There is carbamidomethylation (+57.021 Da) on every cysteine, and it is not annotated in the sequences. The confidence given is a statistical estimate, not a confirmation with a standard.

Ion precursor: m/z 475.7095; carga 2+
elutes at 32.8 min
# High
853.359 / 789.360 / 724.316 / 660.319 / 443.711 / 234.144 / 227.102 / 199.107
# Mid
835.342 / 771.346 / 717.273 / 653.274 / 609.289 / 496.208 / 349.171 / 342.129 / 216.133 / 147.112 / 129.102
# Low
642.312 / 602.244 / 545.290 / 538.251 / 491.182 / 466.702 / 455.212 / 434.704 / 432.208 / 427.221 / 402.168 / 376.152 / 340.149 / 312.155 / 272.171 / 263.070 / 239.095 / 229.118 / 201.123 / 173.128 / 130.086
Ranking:
1) PEDLM[Oxidation]DSK [99%]
Elemental formula: C38H63N9O17S | Explained intensity: 94% | Bond coverage: 7 of 7 | Protein: Vesicle-associated membrane protein-associated protein B/C (VAPB, O95292) | Location: 111-118 | Precursor neutral mass: 949.404 Da | Order taken from the database: none
Labelled peaks: y1+ +K 147.112; y2+ +S 234.144; y3+ +D 349.171; y4+ +M[Oxidation] 496.208; y5+ +L 609.289; y6+ +D 724.316; y7+ +E 853.359; b2+ +PE 227.102; b3+ +D 342.129; b4+ +L 455.212; b5+ +M[Oxidation] 602.244; b6+ +D 717.273; y1-H2O+ 129.102; y1-NH3+ 130.086; y2-H2O+ 216.133; y4-CH4SO+ 432.208; y5-CH4SO+ 545.290; y6-CH4SO+ 660.319; y7-CH4SO+ 789.360; y7-H2O+ 835.342; b5-CH4SO+ 538.251; b6-CH4SO+ 653.274; a2+ 199.107; p-CH4SO++ 443.711; p-H2O++ 466.702; internal DL-CO 201.123; internal DL 229.118; internal M[Oxidation]D 263.070; internal DLM[Oxidation] 376.152; internal DLM[Oxidation]D 491.182

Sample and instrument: Biological source: Homo sapiens. enzyme=trypsin. Frag. method: HCD.